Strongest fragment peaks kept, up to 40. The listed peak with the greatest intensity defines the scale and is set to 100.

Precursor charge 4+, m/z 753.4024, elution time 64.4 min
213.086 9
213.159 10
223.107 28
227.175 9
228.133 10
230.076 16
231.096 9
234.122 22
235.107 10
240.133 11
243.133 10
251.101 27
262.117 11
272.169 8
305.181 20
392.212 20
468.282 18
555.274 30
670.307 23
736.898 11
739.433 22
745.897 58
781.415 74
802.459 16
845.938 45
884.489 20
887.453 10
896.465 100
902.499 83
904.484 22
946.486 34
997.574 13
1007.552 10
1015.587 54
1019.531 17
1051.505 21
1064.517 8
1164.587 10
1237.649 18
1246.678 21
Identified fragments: -
Proposed peptides: no reliable match
Measured neutral mass: 3009.580 Da

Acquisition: Sample organism: Phaeodactylum tricornutum. Sample details: material: cells. Proteolysis: trypsin. MS/MS acquired on Q Exactive Plus.